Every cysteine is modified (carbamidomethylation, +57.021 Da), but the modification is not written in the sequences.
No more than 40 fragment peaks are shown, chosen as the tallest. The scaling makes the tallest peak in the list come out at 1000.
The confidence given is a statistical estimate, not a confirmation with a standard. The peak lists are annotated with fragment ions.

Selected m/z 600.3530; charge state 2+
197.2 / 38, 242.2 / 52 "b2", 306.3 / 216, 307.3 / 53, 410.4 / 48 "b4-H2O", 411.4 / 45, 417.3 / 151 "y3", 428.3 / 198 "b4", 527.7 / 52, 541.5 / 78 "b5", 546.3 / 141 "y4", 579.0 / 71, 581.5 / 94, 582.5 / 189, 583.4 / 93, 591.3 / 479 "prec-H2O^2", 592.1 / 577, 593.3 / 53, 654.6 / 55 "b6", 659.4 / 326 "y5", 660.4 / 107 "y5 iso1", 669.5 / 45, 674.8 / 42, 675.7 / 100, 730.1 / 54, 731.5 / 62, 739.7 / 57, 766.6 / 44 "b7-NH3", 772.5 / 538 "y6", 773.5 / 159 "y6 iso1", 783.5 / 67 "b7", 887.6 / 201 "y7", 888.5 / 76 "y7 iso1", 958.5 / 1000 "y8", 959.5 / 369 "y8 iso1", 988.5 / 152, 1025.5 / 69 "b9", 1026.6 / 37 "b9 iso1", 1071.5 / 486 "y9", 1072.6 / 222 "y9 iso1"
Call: KIADLLELER
Confidence: very strong
Alternatives: none close
Chemical formula: C53H94N14O17
Monoisotopic mass: 1198.6921 Da
Explained intensity: 71%
Protein: RNA polymerase sigma factor SigA (rpoD, A0ABT6F0Y0)
Residues: 98-107
Order not fixed by the main ion series: L8-E9

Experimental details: Organisms in this study: Synechococcus sp. and Picosynechococcus sp. PCC 7002. Experimental condition: strain: PCC 7002; material: cells; medium: A+ medium, 37 °C, continuous light; treatment: biotin-phenol 2.5 mM 30 min then H2O2 10 mM 1 min (APEX2 labelling); extract: streptavidin enrichment of biotinylated proteins, on-bead trypsin digest. The sample was digested using trypsin. The instrument in this experiment was Q Exactive HF-X. Expect fragment mass errors of up to 0.5 m/z.